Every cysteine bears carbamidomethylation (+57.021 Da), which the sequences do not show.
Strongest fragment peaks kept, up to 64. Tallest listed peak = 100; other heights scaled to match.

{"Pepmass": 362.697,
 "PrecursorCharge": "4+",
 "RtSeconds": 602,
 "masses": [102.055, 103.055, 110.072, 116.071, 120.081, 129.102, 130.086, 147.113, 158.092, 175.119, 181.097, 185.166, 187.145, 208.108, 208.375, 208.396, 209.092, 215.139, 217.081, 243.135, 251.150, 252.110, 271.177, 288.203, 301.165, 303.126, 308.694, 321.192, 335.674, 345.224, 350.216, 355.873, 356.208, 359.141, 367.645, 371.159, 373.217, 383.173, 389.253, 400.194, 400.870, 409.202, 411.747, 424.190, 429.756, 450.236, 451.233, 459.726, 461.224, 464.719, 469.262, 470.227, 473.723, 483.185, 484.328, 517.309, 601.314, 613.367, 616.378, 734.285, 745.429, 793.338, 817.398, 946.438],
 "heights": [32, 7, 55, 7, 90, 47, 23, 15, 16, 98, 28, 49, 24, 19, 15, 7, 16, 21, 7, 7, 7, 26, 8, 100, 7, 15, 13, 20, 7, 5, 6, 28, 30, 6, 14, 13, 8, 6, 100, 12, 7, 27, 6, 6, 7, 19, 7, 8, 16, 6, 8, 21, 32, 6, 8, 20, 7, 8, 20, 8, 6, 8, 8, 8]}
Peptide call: VLHNHSEELTLR
Estimated confidence: 0.99
Elemental formula: C62H102N20O20; Monoisotopic mass: 1446.7579 Da; Backbone bonds with an ion: 8 of 11
Peak labels:
175.119,y1+ +R
288.203,y2+ +L
389.253,y3+ +T
450.236,y11+++
350.216,b3+ +VLH
601.314,b5+ +NH
301.165,b5++
817.398,b7+ +SE
409.202,b7++
946.438,b8+ +E
473.723,b8++
158.092,y1-NH3+
271.177,y2-NH3+
484.328,y4-H2O+
613.367,y5-H2O+
335.674,b6-H2O++
400.194,b7-H2O++
464.719,b8-H2O++
185.166,a2+
187.145,LT-CO internal
215.139,LT internal
217.081,SE internal
243.135,EL internal
251.150,LH internal
252.110,HN internal
483.185,HSEE internal
102.055,imm E
110.072,imm H

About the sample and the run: Enzymatic digestion was performed using trypsin. Instrument and fragmentation method: Q Exactive, HCD.